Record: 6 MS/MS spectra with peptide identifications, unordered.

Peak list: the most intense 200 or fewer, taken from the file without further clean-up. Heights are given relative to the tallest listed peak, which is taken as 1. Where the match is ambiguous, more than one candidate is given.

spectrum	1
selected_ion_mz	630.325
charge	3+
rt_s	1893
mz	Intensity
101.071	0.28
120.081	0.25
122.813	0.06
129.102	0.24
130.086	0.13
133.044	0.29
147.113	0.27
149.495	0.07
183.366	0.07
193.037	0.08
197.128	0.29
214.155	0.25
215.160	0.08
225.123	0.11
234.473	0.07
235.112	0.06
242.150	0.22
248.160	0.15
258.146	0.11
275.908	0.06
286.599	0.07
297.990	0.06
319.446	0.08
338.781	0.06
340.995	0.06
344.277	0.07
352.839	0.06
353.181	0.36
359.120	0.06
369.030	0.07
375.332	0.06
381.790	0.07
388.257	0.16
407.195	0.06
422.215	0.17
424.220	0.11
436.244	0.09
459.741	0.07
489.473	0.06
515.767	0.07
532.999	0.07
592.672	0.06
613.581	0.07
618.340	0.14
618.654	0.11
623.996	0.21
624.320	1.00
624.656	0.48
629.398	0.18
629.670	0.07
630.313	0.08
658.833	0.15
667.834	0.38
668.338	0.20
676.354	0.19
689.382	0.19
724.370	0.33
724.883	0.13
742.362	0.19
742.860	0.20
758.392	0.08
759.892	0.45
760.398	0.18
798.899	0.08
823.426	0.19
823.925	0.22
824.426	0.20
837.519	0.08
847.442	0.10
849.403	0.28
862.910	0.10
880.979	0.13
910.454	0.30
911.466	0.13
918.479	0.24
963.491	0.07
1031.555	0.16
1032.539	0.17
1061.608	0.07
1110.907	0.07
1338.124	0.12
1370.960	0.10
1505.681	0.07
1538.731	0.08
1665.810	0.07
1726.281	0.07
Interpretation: Q(deam)LQALSSELAQARDETK 85%; QLQALSSELAQARDETK isolated at M+1 10%
Intensity explained: 40%
Bond coverage: 10 of 16
Measured neutral mass: 1887.953 Da
Assignments, taking the likeliest candidate:
101.071  imm Q
129.102  y1-H2O
130.086  y1-NH3
147.113  y1
225.123  b2-H2O
248.160  y2
353.181  b3-H2O
424.220  y7(2+)
459.741  y8(2+)
624.320  y11(2+)
658.833  y12-H2O(2+)
667.834  y12(2+)
668.338  y12(2+) 13C
724.370  y13(2+)
759.892  y14(2+)
760.398  y14(2+) 13C
823.925  y15(2+)
824.426  y15(2+) 13C
847.442  y7
918.479  y8
1031.555  y9

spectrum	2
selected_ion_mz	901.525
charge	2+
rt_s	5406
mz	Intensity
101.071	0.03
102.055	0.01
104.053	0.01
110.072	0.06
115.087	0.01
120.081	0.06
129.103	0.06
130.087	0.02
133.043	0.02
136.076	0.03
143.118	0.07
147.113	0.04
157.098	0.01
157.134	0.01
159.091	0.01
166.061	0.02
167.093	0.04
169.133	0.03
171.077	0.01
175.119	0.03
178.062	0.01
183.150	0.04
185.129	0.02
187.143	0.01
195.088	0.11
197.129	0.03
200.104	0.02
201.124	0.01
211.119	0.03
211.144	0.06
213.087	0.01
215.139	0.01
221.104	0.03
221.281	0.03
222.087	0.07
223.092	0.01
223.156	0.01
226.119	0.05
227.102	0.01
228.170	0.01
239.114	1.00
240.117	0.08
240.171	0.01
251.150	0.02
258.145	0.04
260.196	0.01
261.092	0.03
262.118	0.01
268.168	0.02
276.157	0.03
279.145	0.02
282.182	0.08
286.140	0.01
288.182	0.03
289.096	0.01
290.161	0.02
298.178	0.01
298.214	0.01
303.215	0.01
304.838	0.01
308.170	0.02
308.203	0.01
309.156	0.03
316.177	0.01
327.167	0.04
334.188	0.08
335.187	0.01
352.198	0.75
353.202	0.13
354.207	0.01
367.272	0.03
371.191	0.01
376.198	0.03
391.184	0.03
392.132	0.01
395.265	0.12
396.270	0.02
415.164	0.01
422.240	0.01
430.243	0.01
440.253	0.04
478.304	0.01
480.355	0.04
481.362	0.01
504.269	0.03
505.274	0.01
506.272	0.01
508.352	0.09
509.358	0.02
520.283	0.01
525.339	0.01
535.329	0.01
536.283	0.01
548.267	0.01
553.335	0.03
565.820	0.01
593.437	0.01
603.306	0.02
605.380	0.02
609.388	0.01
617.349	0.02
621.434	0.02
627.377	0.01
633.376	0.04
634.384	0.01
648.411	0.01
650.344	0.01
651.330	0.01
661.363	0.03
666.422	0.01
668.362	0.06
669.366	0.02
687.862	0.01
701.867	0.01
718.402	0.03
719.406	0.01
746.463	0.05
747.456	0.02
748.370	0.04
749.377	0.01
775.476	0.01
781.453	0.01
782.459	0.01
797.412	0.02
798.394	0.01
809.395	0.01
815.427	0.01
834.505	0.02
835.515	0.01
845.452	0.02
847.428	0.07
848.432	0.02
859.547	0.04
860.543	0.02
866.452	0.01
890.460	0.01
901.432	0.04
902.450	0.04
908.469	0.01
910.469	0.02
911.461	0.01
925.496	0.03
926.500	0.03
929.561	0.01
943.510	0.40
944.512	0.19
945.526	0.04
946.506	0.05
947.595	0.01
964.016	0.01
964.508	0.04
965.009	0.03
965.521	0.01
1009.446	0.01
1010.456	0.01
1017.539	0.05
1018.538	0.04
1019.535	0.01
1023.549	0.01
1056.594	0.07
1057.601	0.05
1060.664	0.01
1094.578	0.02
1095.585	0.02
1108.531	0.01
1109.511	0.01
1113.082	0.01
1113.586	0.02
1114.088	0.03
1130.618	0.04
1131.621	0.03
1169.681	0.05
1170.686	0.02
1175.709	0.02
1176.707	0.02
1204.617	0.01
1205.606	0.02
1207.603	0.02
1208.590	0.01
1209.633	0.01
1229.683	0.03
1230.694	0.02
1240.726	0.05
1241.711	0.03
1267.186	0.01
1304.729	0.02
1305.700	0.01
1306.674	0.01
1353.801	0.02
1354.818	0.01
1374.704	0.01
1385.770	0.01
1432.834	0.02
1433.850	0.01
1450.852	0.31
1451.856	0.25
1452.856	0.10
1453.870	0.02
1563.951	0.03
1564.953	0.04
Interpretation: THLPLALLPQTLLDQ(deam)K 99%
Intensity explained: 69%
Bond coverage: 13 of 15
Measured neutral mass: 1801.035 Da
Assignments:
101.071  imm Q
110.072  imm H
129.103  y1-H2O
130.087  y1-NH3
147.113  y1
157.134  internal-LA-CO
183.150  internal-LP-CO
185.129  internal-LA
187.143  internal-TL-CO
197.129  internal-TL-H2O
211.119  a2
211.144  internal-LP
215.139  internal-TL
221.104  b2-H2O
223.156  internal-HL-CO
226.119  internal-PQ
239.114  b2
240.117  b2 13C
251.150  internal-HL
258.145  y2-H2O
276.157  y2
282.182  internal-PLA
298.214  internal-LAL
309.156  internal-PQT-H2O
327.167  internal-PQT
334.188  b3-H2O
352.198  b3
353.202  b3 13C
354.207  b3 13C2
391.184  y3
395.265  internal-LPLA
396.270  internal-LPLA 13C
440.253  internal-LPQT
504.269  y4
505.274  y4 13C
508.352  internal-PLALL
509.358  internal-PLALL 13C
520.283  y9-NH3(2+)
553.335  internal-PQTLL
605.380  a6
617.349  y5
633.376  b6
634.384  b6 13C
668.362  internal-PQTLLD
669.366  internal-PQTLLD 13C
718.402  y6
719.406  y6 13C
746.463  b7
859.547  b8
860.543  b8 13C
925.496  y8-H2O
926.500  y8-H2O 13C
943.510  y8
944.512  y8 13C
1056.594  y9
1057.601  y9 13C
1169.681  y10
1170.686  y10 13C
1240.726  y11
1353.801  y12
1432.834  y13-H2O
1450.852  y13
1451.856  y13 13C
1452.856  y13 13C2
1453.870  y13 13C3
1563.951  y14
1564.953  y14 13C

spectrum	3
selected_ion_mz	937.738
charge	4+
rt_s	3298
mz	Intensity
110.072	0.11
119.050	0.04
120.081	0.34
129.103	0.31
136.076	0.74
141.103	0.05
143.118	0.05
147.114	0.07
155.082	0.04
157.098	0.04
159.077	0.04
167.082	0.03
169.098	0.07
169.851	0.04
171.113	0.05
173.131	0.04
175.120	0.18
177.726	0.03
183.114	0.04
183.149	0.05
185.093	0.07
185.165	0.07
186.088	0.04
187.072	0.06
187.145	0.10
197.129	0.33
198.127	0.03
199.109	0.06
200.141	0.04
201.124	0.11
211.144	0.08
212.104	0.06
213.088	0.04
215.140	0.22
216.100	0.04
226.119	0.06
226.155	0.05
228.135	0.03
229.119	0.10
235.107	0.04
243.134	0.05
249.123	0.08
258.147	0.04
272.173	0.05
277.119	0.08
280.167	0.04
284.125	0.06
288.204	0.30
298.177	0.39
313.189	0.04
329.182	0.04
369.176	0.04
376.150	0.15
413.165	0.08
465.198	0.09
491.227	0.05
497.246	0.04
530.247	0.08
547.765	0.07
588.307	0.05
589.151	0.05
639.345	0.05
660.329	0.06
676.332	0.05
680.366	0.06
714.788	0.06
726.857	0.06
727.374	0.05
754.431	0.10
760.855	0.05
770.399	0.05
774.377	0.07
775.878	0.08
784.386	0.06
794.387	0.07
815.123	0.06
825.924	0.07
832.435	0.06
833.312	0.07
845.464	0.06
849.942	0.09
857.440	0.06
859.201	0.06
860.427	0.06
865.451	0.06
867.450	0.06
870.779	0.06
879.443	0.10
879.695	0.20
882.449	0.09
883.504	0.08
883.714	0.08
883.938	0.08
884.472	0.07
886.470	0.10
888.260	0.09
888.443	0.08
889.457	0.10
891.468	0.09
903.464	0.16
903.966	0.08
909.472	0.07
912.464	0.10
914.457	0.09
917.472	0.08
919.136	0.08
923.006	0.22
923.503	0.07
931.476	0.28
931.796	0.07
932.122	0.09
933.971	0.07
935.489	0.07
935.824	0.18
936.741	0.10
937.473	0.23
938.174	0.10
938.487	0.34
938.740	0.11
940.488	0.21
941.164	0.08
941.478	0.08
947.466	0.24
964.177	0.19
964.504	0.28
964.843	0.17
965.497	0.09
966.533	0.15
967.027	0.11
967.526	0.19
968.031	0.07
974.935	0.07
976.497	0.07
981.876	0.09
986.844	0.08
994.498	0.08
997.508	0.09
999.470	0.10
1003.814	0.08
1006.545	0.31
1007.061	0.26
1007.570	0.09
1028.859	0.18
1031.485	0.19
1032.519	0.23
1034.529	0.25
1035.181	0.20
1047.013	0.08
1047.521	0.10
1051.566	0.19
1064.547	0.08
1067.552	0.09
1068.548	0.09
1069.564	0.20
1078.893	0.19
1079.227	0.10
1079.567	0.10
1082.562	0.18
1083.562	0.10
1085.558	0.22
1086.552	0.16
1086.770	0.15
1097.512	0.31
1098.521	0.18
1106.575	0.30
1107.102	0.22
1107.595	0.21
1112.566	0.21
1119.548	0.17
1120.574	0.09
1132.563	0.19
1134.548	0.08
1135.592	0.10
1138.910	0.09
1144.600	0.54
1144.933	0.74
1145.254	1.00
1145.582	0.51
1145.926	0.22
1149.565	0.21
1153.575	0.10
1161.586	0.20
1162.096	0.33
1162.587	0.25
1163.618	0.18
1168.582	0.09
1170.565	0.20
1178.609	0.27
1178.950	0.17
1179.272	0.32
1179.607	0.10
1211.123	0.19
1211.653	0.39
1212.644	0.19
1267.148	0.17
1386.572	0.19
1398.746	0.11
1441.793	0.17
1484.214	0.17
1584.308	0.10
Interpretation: LTTPTYGDLNHLVSATMSGVTTSLRFPGQLNADLR isolated at M+1 85%
Intensity explained: 24%
Bond coverage: 12 of 34
Measured neutral mass: 3746.923 Da (M+1 peak)
Assignments:
110.072  imm H
120.081  imm F
136.076  imm Y
175.120  y1
187.145  a2
197.129  b2-H2O
215.140  b2
258.147  internal-VSA
288.204  y2
298.177  b3-H2O
588.307  y5
845.464  y24(3+)
886.470  y8
923.006  y17(2+)
923.503  y17(2+) 13C
966.533  y18(2+)
967.027  y18(2+) 13C
967.526  y18(2+) 13C2
968.031  y18(2+) 13C3
1082.562  y20(2+)
1112.566  y10-H2O
1144.600  y32(3+)
1144.933  y32(3+) 13C
1161.586  y22(2+)
1162.096  y22(2+) 13C
1162.587  y22(2+) 13C2
1211.123  y23(2+)

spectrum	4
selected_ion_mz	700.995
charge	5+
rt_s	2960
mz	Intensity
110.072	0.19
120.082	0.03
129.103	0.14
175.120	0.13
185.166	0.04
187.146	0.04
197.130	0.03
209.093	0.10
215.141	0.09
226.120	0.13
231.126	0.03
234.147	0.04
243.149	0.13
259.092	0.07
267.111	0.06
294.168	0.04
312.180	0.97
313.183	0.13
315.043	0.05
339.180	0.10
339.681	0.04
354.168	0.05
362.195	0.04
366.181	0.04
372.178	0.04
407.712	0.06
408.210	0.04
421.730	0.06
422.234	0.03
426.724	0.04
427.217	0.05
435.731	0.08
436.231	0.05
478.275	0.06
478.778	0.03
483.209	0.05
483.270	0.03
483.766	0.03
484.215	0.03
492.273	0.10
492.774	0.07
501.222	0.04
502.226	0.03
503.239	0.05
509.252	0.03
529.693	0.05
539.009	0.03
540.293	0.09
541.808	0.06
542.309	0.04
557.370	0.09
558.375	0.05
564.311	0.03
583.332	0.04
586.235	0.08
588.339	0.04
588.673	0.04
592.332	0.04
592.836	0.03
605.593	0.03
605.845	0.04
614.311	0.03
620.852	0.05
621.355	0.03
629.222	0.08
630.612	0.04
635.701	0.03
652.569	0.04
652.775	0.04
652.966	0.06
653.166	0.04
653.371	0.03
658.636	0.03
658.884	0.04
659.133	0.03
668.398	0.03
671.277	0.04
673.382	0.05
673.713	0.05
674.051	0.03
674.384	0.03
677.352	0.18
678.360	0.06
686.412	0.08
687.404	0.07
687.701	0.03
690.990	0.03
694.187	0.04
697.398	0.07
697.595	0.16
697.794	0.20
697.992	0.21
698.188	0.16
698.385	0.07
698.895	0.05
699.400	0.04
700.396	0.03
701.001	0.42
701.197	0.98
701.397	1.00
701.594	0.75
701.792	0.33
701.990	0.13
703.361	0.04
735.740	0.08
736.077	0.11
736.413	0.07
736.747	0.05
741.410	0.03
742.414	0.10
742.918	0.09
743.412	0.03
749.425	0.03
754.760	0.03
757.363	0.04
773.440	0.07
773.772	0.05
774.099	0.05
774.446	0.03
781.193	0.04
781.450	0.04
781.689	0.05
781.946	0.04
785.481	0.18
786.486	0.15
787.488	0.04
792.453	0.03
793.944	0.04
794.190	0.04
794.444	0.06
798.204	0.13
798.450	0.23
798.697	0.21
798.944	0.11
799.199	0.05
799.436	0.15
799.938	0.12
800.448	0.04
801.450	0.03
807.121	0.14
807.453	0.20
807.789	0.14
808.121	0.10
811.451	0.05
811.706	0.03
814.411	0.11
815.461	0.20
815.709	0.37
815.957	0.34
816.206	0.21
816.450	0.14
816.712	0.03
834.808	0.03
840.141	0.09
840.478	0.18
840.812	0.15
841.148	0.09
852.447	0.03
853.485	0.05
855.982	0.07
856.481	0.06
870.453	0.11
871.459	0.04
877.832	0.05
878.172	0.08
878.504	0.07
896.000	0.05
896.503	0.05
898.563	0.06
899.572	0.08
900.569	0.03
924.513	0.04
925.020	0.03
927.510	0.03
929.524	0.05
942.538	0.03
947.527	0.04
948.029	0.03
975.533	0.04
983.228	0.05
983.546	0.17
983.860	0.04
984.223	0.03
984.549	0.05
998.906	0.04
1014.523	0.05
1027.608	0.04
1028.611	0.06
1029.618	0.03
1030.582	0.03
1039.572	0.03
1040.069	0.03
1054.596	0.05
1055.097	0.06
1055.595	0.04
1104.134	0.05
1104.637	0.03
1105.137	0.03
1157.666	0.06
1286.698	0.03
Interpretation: NKHEFTILVTLKQTHLNSGVILSIHHLDHR 99%
Intensity explained: 43%
Bond coverage: 21 of 29
Measured neutral mass: 3499.939 Da
Assignments:
110.072  imm H
120.082  imm F
175.120  y1
187.146  internal-TI-CO
197.130  internal-TI-H2O
215.141  internal-TI
226.120  b2-NH3
243.149  b2
267.111  internal-HE
294.168  y2-H2O
312.180  y2
313.183  y2 13C
339.180  y5(2+)
339.681  y5(2+) 13C
362.195  b3-H2O
366.181  internal-HLD
407.712  y6(2+)
408.210  y6(2+) 13C
426.724  b7-H2O(2+)
427.217  b7-NH3(2+)
435.731  b7(2+)
436.231  b7(2+) 13C
483.270  b8-H2O(2+)
483.766  b8-NH3(2+)
492.273  b8(2+)
492.774  b8(2+) 13C
503.239  internal-HHLD
509.252  b4
540.293  y4
541.808  b9(2+)
542.309  b9(2+) 13C
564.311  y9(2+)
583.332  b10-H2O(2+)
592.332  b10(2+)
592.836  b10(2+) 13C
620.852  y10(2+)
621.355  y10(2+) 13C
652.569  y28(5+)
652.775  y28(5+) 13C
673.382  b17(3+)
673.713  b17(3+) 13C
674.051  b17(3+) 13C2
674.384  b17(3+) 13C3
677.352  y5
678.360  y5 13C
697.398  p-H2O(5+)
697.595  p-NH3(5+)
697.794  p-NH3(5+) 13C
697.992  p-NH3(5+) 13C2
698.188  p-NH3(5+) 13C3
698.895  y12(2+)
699.400  y12(2+) 13C
735.740  y19(3+)
736.077  y19(3+) 13C
736.413  y19(3+) 13C2
736.747  y19(3+) 13C3
742.414  y13(2+)
742.918  y13(2+) 13C
757.363  b6
773.440  y20(3+)
773.772  y20(3+) 13C
799.436  y14(2+)
799.938  y14(2+) 13C
807.121  y21(3+)
807.453  y21(3+) 13C
807.789  y21(3+) 13C2
808.121  y21(3+) 13C3
814.411  y6
840.141  y22(3+)
840.478  y22(3+) 13C
840.812  y22(3+) 13C2
841.148  y22(3+) 13C3
852.447  b7-H2O
855.982  y15(2+)
856.481  y15(2+) 13C
870.453  b7
871.459  b7 13C
877.832  y23(3+)
878.172  y23(3+) 13C
878.504  y23(3+) 13C2
896.000  b15(2+)
896.503  b15(2+) 13C
924.513  y16(2+)
925.020  y16(2+) 13C
983.546  b8
984.549  b8 13C
1014.523  y8

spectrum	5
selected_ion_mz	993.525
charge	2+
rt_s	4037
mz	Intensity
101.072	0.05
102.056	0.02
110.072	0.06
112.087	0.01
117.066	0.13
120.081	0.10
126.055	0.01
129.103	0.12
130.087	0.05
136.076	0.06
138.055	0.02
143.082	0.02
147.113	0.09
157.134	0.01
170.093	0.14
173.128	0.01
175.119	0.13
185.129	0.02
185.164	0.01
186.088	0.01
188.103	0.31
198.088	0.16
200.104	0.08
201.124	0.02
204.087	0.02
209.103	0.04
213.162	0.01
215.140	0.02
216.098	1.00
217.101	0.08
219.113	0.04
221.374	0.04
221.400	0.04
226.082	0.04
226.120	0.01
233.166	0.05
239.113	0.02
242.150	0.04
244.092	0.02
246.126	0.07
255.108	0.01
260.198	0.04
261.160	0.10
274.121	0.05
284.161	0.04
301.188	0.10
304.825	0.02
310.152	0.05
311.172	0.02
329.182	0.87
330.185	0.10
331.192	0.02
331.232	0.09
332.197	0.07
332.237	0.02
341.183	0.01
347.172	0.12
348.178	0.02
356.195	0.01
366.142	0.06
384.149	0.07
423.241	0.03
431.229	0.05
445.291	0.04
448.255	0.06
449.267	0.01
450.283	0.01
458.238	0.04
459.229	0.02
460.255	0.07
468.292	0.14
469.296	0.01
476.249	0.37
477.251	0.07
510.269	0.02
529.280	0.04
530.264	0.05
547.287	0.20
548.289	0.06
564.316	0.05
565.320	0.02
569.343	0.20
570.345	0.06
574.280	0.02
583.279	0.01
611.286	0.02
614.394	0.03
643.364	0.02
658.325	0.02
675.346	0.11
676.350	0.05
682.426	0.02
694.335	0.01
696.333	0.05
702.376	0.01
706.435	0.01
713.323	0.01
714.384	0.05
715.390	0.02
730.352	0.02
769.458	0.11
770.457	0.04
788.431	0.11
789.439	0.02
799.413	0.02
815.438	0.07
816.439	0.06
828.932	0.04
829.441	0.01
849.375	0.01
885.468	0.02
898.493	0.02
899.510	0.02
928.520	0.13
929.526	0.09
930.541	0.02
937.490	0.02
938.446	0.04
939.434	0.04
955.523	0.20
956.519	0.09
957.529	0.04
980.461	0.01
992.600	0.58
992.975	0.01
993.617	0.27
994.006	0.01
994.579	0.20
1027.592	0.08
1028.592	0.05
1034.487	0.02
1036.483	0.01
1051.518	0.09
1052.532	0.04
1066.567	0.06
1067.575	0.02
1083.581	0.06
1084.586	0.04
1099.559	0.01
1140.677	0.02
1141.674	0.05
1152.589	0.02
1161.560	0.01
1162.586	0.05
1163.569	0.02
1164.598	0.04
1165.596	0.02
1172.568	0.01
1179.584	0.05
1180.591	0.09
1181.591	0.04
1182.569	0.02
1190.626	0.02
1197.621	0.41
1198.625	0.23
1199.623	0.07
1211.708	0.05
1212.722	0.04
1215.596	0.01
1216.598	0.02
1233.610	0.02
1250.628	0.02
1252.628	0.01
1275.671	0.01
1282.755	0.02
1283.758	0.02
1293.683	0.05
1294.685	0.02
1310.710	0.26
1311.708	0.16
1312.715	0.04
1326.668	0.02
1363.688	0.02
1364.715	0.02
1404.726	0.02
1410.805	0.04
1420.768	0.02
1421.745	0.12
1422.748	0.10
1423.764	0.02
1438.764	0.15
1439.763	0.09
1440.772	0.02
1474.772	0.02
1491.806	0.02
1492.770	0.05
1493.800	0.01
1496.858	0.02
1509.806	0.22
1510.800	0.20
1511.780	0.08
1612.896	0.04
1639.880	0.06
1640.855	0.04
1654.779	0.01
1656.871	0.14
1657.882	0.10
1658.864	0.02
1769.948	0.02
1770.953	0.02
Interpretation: (ac)-SSLFAQINQGESITHALK 90%
Intensity explained: 35%
Bond coverage: 16 of 17
Measured neutral mass: 1985.035 Da
Assignments:
101.072  imm Q
102.056  a1
110.072  imm H
120.081  imm F
129.103  y1-H2O
130.087  y1-NH3
147.113  y1
260.198  y2
310.152  internal-THA
331.232  y3
332.197  internal-LFA
332.237  y3 13C
347.172  internal-FAQ
348.178  internal-FAQ 13C
356.195  internal-QIN
450.283  y4-H2O
459.229  b4-H2O
460.255  internal-LFAQ
468.292  y4
469.296  y4 13C
530.264  b5-H2O
569.343  y5
570.345  y5 13C
658.325  b6-H2O
682.426  y6
769.458  y7
770.457  y7 13C
828.932  y15(2+)
829.441  y15(2+) 13C
898.493  y8
955.523  y9
956.519  y9 13C
957.529  y9 13C2
1083.581  y10
1084.586  y10 13C
1180.591  y11-NH3
1181.591  y11-NH3 13C
1197.621  y11
1198.625  y11 13C
1199.623  y11 13C2
1293.683  y12-NH3
1294.685  y12-NH3 13C
1310.710  y12
1311.708  y12 13C
1312.715  y12 13C2
1420.768  y13-H2O
1421.745  y13-NH3
1422.748  y13-NH3 13C
1438.764  y13
1439.763  y13 13C
1440.772  y13 13C2
1491.806  y14-H2O
1492.770  y14-NH3
1509.806  y14
1510.800  y14 13C
1656.871  y15
1657.882  y15 13C
1769.948  y16
1770.953  y16 13C

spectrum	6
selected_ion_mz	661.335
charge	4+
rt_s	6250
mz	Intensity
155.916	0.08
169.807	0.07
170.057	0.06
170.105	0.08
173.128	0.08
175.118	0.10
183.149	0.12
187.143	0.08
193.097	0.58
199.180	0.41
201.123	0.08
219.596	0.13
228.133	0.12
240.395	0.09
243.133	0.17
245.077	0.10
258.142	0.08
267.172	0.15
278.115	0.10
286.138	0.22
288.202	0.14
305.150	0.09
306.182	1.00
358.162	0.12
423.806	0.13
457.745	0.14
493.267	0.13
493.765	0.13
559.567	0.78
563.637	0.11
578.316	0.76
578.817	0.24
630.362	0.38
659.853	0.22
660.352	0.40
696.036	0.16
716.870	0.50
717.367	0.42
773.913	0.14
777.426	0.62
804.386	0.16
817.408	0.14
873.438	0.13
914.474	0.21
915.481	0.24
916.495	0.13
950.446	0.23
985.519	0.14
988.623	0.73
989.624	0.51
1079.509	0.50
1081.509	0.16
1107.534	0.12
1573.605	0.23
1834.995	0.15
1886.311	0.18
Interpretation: EDLLSHTTAELNYGLAHFVNEIR 99%
Intensity explained: 38%
Bond coverage: 10 of 22
Measured neutral mass: 2641.311 Da
Assignments:
175.118  y1
245.077  b2
288.202  y2
358.162  b3
457.745  y7(2+)
493.267  y8(2+)
493.765  y8(2+) 13C
578.316  y10(2+)
578.817  y10(2+) 13C
630.362  y5
716.870  y12(2+)
717.367  y12(2+) 13C
777.426  y6
914.474  y7
915.481  y7 13C
950.446  b9-H2O
985.519  y8
1079.509  b10-H2O

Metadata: Sample source (organism): Homo sapiens. Proteolysis was carried out with trypsin. Fragmentation = HCD.